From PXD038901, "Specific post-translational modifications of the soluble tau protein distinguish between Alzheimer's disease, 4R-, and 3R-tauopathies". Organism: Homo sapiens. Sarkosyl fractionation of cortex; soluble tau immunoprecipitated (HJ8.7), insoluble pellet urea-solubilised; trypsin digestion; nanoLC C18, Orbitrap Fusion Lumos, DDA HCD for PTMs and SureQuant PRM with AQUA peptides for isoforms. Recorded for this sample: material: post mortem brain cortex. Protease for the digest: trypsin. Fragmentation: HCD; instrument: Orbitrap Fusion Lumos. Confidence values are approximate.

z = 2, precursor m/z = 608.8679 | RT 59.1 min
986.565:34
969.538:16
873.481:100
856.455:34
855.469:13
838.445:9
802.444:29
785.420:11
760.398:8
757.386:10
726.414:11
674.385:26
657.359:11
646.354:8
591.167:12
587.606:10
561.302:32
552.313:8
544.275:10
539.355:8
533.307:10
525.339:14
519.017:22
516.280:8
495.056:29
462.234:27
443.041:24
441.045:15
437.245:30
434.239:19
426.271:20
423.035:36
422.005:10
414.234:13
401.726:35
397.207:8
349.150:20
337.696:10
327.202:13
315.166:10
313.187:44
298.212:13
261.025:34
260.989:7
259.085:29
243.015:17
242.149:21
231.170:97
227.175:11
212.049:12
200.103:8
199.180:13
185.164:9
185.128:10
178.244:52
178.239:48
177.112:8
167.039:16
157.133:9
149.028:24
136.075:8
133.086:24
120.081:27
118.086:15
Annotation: y1 +V at 118.09 | y2 +L at 231.17 | b3 +FSN at 349.15 | b4 +L at 462.23 | b5 +V at 561.30 | b6 +L at 674.39 | b7 +Q at 802.44 | b8 +A at 873.48 | b9 +L at 986.57 | b5-NH3 at 544.28 | b6-NH3 at 657.36 | b7-NH3 at 785.42 | b8-H2O at 855.47 | b8-NH3 at 856.46 | b9-NH3 at 969.54 | a4 at 434.24 | a5 at 533.31 | ALL internal at 298.21 | LQA internal at 313.19 | SNL internal at 315.17 | NLV internal at 327.20 | SNLV internal at 414.23 | LQAL internal at 426.27 | imm(F) at 120.08
Top hit: FSNLVLQALLV
Confidence in the match: almost certain
PTMs: none | Chemical formula: C58H97N13O15 | Calculated monoisotopic mass: 1215.7227 Da | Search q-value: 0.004 | From protein: Vesicle-fusing ATPase (NSF, P46459) | Precursor neutral mass: 1215.721 Da | Residues whose order the peaks leave open: F1-N3